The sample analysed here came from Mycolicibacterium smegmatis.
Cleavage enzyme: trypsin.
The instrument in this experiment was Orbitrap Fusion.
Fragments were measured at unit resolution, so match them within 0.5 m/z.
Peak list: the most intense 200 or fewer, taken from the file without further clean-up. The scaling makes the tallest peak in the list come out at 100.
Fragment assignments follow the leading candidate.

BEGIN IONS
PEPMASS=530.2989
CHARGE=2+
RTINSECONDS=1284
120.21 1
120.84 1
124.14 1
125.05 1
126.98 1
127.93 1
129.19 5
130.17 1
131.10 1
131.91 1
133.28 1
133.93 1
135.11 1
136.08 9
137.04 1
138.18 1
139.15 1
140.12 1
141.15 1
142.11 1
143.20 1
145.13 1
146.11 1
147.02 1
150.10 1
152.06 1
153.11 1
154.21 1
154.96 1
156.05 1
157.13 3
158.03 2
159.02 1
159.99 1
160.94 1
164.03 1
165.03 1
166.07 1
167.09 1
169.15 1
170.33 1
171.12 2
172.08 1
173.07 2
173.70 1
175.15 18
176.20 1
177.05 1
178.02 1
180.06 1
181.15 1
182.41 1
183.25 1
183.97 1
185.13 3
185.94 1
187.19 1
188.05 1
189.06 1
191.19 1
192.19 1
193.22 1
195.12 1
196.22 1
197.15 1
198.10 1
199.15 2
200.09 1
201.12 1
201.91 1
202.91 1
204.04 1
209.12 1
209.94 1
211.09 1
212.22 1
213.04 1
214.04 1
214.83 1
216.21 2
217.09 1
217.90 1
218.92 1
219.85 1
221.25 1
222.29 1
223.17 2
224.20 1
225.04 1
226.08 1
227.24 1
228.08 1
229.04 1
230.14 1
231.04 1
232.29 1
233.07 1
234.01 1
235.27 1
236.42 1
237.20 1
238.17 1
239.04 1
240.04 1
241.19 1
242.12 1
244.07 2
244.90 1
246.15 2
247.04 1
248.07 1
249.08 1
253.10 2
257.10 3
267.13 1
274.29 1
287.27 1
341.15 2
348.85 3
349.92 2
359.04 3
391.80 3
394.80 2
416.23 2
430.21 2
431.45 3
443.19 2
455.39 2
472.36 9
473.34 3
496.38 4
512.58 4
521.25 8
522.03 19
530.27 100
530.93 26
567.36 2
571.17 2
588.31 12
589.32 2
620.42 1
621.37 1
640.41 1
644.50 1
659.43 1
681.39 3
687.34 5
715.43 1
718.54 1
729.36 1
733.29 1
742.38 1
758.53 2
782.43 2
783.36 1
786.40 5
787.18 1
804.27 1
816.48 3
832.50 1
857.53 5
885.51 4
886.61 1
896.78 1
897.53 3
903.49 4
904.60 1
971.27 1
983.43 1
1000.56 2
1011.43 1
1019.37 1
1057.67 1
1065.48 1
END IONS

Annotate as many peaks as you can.
175.15  y1
274.29  y2
472.36  y4
715.43  y7
816.48  y8
903.49  y9
244.07  b2
416.23  b4
588.31  b6
687.34  b7
786.40  b8
885.51  b9
157.13  y1-H2O
226.08  b2-H2O
129.19  a1
216.21  a2
857.53  a9
521.25  parent-H2O^2+
589.32  b6 isotope
886.61  b9 isotope
904.60  y9 isotope

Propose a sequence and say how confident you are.
  RSTAGDVVVR, 0.99

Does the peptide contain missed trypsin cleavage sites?
1: after R1.